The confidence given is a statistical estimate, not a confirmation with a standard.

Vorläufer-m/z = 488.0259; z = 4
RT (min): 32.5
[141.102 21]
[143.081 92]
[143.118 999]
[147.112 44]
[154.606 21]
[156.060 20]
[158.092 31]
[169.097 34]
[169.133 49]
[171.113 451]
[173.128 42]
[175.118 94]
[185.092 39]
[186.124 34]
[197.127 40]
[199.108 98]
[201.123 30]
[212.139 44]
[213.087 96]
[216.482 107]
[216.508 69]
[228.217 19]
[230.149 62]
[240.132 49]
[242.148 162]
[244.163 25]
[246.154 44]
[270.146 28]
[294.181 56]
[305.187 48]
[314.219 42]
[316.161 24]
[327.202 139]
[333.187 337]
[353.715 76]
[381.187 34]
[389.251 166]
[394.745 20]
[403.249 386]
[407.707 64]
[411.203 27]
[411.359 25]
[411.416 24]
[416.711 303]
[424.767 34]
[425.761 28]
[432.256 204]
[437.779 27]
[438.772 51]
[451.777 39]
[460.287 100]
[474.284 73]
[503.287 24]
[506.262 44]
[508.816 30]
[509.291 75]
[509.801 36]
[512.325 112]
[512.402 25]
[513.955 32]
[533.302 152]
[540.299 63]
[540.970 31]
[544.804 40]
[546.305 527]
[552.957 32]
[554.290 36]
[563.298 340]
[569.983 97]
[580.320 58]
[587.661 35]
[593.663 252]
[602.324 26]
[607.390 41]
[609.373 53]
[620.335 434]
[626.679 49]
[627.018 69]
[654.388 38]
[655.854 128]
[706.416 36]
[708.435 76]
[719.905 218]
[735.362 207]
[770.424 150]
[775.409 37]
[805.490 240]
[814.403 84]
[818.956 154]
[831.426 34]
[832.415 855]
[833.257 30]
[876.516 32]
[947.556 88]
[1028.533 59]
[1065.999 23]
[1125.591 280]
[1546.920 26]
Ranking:
1. AVAAPTKGKPPVPN(+0.98)STVSAR (confidence 99%)
Modifications: deamidation on N14
Theoretical neutral mass: 1948.0742 Da
Precursor error: +0.2 ppm
Taxon: Mus musculus
Fragment annotation: int(AP-CO) 141.102, int(AA) 143.081, a(2) 143.118, y(1)-NH3 158.092, int(AP) 169.097, int(PV-CO) 169.133, b(2) 171.113, int(TV-CO) 173.128, y(1) 175.118, int(PN(+0.98)-CO) 185.092, int(KG) 186.124, int(PV) 197.127, int(PT) 199.108, int(TV) 201.123, int(TK-H2O) 212.139, int(PN(+0.98)) 213.087, int(TK) 230.149, int(AAP) 240.132, b(3) 242.148, y(2) 246.154, int(APT) 270.146, int(PPV) 294.181, int(KGK) 314.219, y(3)-NH3 316.161, int(PTK) 327.202, y(3) 333.187, y(8)-H2O++ 407.707, y(8)++ 416.711, y(4) 432.256, y(10)-NH3++ 506.262, b(11)++ 509.801, y(15)+++ 513.955, y(5) 533.302, y(16)+++ 546.305, y(11)-H2O++ 554.290, y(11)++ 563.298, y(17)+++ 569.983, y(18)+++ 593.663, y(6)-H2O 602.324, int(PTKGKP) 609.373, y(6) 620.335, y(19)+++ 626.679, y(19)+++ iso1 627.018, y(13)++ 655.854, y(14)++ 719.905, y(7) 735.362, y(15)++ 770.424, y(8)-H2O 814.403, y(16)++ 818.956, y(8) 832.415, y(10) 1028.533, y(11) 1125.591

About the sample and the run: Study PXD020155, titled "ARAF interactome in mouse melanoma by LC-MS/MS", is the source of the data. Sample from Mus musculus. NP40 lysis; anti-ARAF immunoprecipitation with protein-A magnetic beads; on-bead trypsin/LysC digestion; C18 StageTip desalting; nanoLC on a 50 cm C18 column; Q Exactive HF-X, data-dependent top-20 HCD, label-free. Sample details: strain: NRAS-mutated mouse melanoma cells; material: cultured melanoma cells; medium: HAM F-12 with 10% fetal bovine serum; extract: anti-ARAF immunoprecipitation, on-bead tryptic digest. Proteins were cut into peptides with trypsin. How were the spectra acquired? On Q Exactive HF-X, using HCD.